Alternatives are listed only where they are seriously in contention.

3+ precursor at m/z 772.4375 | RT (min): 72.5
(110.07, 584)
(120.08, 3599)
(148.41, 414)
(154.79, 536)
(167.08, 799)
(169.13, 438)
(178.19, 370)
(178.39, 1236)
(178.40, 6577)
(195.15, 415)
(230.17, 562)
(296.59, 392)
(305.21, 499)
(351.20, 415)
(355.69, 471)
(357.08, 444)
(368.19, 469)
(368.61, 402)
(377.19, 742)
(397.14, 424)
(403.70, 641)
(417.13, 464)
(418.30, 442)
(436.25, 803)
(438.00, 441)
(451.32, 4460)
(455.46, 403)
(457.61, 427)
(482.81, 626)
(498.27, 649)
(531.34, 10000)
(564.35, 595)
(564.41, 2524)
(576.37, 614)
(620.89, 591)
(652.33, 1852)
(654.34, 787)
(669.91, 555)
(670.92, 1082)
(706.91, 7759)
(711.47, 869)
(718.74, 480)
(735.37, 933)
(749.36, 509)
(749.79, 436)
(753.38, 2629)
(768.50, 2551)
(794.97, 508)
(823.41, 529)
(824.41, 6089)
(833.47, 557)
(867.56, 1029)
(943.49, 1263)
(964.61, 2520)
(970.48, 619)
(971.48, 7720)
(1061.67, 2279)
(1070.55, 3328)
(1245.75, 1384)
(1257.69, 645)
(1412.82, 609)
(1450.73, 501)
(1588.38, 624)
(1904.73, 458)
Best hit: [TMTpro]-MTDTAFVPSPPVGFIK[TMTpro] (99%)
Formula: C96[13C]14H173N19[15N]4O28S
Monoisotopic mass: 2314.2892 Da
Precursor error: +0.6 ppm
Intensity explained: 61%
Bond coverage: 13 of 15
Source protein: AP-1-like transcription factor YAP4 (CIN5, P40917)
Location: 33-48
Taxon: Saccharomyces cerevisiae
Precursor neutral mass: 2314.291 Da
Labelled peaks:
- 531.34: y7++
- 971.48: b6+
- 824.41: b5+
- 451.32: y1+
- 120.08: immonium F
- 1070.55: b7+
- 753.38: b4+
- 768.50: y4+
- 564.41: y2+
- 964.61: y6+
- 1061.67: y7+
- 652.33: b3+
- 1245.75: y9+
- 943.49: a6+
- 867.56: y5+
- 735.37: b4-H2O+
- 711.47: y3+
- 436.25: b1+
- 498.27: PPVGF internal
- 482.81: y6++
- 305.21: whole tag
- 351.20: PPVG internal

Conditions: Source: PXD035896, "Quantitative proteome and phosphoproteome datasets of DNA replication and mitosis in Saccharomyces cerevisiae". This one is from Saccharomyces cerevisiae. Digestion protease: trypsin. Precursor fragmentation: HCD.